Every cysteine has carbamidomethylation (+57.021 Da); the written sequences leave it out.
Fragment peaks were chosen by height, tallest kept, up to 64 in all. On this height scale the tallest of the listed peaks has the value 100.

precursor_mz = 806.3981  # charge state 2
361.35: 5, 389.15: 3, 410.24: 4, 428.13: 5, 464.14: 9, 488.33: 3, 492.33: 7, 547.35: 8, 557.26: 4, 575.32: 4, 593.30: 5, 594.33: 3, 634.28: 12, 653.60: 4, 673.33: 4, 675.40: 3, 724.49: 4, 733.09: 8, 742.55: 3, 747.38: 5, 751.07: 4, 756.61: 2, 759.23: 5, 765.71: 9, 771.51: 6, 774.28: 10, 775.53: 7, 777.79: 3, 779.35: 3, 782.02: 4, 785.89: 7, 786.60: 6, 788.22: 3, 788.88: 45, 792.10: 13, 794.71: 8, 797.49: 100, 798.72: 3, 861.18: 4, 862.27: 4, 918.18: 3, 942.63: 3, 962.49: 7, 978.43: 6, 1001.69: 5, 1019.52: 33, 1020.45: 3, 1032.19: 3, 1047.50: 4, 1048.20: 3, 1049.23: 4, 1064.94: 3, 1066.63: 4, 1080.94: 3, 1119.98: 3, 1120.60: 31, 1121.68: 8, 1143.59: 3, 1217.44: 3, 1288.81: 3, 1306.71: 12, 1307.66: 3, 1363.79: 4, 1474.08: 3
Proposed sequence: M(ox)TGWTGTNLSWTLK
Probability correct: 0.99
Formula: C72H110N18O22S
Mass error: +3.3 ppm
Backbone bonds with an ion: 10 of 13
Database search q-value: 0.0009
Protein's organism: Lactiplantibacillus plantarum
Observed mass: 1610.782 Da
Stretches of unproven order: T7-N8, T12-K14
Fragment ions: {"y(3)": 361.35, "a(4)": 464.14, "b(4)": 492.33, "y(4)": 547.35, "b(5)-H2O": 575.32, "b(5)": 593.30, "y(5)": 634.28, "y(13)++": 733.09, "y(6)": 747.38, "prec-H2O++": 797.49, "y(8)": 962.49, "b(9)": 978.43, "y(9)": 1019.52, "y(9) M+1": 1020.45, "b(10)-H2O": 1047.50, "y(10)": 1120.60, "y(10) M+1": 1121.68, "y(11)": 1306.71, "y(11) M+1": 1307.66, "y(12)": 1363.79}

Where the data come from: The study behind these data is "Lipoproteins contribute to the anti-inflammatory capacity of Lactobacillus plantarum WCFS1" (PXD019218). Organism of origin: Lactiplantibacillus plantarum WCFS1. Lactobacillus plantarum WCFS1 wild type and its lgt (prolipoprotein diacylglyceryl transferase) deletion mutant were compared by proteomics of culture supernatant proteins. The aim was to see how loss of lipoprotein acylation changes the secreted proteins, including release of lipoproteins. Sample conditions: strain: WCFS1; material: culture supernatant proteins; medium: chemically defined medium; extract: TCA precipitation, SDS-PAGE gel slices; genotype: lgt deletion mutant; fraction: gel slice 5. enzyme=trypsin. The instrument in this experiment was LTQ Orbitrap; ions were fragmented by CID. The fragment scans are low resolution (about ±0.5 m/z).